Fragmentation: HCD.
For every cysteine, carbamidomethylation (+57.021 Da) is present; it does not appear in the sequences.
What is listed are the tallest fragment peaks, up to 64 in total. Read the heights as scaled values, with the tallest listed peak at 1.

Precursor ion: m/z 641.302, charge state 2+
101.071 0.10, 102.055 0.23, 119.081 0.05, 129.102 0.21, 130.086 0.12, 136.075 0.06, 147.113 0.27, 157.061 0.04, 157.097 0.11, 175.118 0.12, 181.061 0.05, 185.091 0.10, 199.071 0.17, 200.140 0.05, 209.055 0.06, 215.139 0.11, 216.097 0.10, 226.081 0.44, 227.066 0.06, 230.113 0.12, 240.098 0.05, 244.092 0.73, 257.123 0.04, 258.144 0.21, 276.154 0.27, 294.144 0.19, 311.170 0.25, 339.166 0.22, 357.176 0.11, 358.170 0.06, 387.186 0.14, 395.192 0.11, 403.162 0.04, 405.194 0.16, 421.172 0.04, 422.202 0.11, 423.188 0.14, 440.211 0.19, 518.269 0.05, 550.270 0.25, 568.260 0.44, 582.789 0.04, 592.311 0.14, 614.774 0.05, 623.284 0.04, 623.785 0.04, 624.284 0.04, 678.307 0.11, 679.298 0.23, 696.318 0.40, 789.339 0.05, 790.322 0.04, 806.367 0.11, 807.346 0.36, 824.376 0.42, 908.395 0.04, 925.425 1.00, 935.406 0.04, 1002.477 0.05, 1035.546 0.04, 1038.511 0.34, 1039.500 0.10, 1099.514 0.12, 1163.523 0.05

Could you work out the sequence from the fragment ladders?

A neutral mass of 1280.589 Da follows from the precursor at m/z 641.302 with charge 2+.

The y ladder begins at 19.018 (water plus a proton) and is read from the C-terminus:
y1 147.113: +128.095 = K
y2 276.154: +129.041 = E
y3 405.194: +129.040 = E
y4 568.260: +163.066 = Y
y5 696.318: +128.058 = Q
y6 824.376: +128.058 = Q
y7 925.425: +101.049 = T
y8 1038.511: +113.086 = L/I
Last y -> MH+ (whole peptide): 243.09 = a gap that may be D + Q, or E + N, or G + W (this step gives no order)

From a start of one proton (1.007), the b ions read from the N-terminal end:
b2 244.092: +243.085 = a gap that may be D + Q, or E + N, or G + W (this step gives no order)
b3 357.176: +113.084 = L/I

Together the steps give (243.085 Da)LTQQYEEK, with each open stretch written as its mass. L stands for leucine or isoleucine, which have the same mass.

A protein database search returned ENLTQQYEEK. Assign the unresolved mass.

EN weighs 243.086, for the gap of 243.085.
The peptide's calculated mass is 1280.588 Da.

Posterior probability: 99%
Peak labels: immonium Q = 101.071, a(1) = 102.055, y(1)-H2O = 129.102, y(1)-NH3 = 130.086, immonium Y = 136.075, y(1) = 147.113, int(LT) = 215.139, a(2) = 216.097, b(2)-H2O = 226.081, b(2)-NH3 = 227.066, int(TQ) = 230.113, b(2) = 244.092, int(QQ) = 257.123, y(2)-H2O = 258.144, y(2) = 276.154, b(3)-H2O = 339.166, b(3) = 357.176, int(TQQ) = 358.170, y(3)-H2O = 387.186, int(QYE-H2O) = 403.162, y(3) = 405.194, int(QYE) = 421.172, b(4)-H2O = 440.211, y(4) = 568.260, y(5)-H2O = 678.307, y(5)-NH3 = 679.298, y(5) = 696.318, y(6)-H2O = 806.367, y(6)-NH3 = 807.346, y(6) = 824.376, y(7)-NH3 = 908.395, y(7) = 925.425, y(8) = 1038.511